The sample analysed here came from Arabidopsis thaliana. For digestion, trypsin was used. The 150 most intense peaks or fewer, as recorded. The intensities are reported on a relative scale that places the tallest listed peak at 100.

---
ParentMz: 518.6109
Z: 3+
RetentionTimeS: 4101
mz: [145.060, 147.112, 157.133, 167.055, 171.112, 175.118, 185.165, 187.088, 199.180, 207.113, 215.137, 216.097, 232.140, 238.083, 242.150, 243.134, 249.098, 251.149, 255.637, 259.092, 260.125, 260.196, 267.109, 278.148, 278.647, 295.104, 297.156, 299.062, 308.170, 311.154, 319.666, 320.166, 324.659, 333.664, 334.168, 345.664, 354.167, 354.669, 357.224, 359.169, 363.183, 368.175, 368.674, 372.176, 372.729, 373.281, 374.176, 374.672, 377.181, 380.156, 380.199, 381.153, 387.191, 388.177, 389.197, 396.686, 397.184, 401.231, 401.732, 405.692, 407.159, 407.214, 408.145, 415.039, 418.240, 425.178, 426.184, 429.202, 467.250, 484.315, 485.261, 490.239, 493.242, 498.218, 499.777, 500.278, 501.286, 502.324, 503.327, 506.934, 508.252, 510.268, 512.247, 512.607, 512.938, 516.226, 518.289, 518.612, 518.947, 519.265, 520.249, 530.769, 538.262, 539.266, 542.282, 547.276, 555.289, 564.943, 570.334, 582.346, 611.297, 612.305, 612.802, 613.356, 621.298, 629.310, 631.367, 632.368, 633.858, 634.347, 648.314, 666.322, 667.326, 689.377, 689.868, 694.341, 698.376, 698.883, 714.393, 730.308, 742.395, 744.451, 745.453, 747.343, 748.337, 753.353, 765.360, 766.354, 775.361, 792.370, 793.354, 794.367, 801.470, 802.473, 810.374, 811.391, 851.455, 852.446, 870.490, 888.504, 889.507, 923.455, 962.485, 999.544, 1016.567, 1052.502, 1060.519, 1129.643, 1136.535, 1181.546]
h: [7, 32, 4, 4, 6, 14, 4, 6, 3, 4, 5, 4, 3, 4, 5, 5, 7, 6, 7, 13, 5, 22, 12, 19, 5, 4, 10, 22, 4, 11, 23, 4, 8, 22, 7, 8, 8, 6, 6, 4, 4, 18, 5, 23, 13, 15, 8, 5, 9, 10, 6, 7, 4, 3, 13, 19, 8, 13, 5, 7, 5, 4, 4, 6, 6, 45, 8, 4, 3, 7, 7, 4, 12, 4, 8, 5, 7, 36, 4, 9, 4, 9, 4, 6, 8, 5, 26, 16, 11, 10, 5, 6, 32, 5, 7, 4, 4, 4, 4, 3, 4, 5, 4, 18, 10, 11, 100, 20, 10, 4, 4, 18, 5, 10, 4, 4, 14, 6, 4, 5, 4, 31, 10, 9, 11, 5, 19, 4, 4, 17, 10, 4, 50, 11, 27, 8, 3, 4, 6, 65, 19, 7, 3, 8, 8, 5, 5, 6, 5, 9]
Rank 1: [Carbamidomethyl]-TEHIQSGLEELIK
Certainty: 70%
Other possibilities: TE[Carbamidomethyl]HIQSGLEELIK (confidence 10%); TEH[Carbamidomethyl]IQSGLEELIK (confidence 5%)
Localization is not certain.
What each peak is (top candidate): internal-SG = 145.06, y1 = 147.11, internal-GL = 171.11, internal-LE-CO = 215.14, internal-QS = 216.10, internal-IQ = 242.15, internal-LE = 243.13, internal-EH-H2O = 249.10, internal-HI = 251.15, internal-EE = 259.09, a2 = 260.13, y2 = 260.20, internal-EH = 267.11, b5-H2O^2 = 324.66, b5^2 = 333.66, b5^2 13C = 334.17, internal-LEE-H2O = 354.17, b6-H2O^2 = 368.18, b6-H2O^2 13C = 368.67, internal-LEE = 372.18, y6^2 = 372.73, y3 = 373.28, b6^2 = 377.18, internal-SGLE = 387.19, b7-H2O^2 = 396.69, b7-H2O^2 13C = 397.18, b7^2 = 405.69, b3 = 425.18, b3 13C = 426.18, y4-H2O = 484.32, internal-LEEL = 485.26, y9-H2O^2 = 499.78, y9-H2O^2 13C = 500.28, y4 = 502.32, y4 13C = 503.33, internal-EHIQ = 508.25, a4 = 510.27, parent-H2O^3 = 512.61, parent-NH3^3 = 512.94, parent^3 = 518.61, parent^3 13C = 518.95, b4-H2O = 520.25, b4 = 538.26, b4 13C = 539.27, y5-H2O = 613.36, y5 = 631.37, y5 13C = 632.37, y11^2 = 633.86, b5-H2O = 648.31, b5 = 666.32, b5 13C = 667.33, y12-H2O^2 = 689.38, y12-NH3^2 = 689.87, y12^2 = 698.38, y12^2 13C = 698.88, y6 = 744.45, y6 13C = 745.45, b6 = 753.35, b7-H2O = 792.37, b7-NH3 = 793.35, y7 = 801.47, y7 13C = 802.47, b7 = 810.37, y8-H2O = 870.49, y8 = 888.50, y8 13C = 889.51, b8 = 923.46, y9-NH3 = 999.54, y9 = 1016.57, b9 = 1052.50, y10 = 1129.64, b10 = 1181.55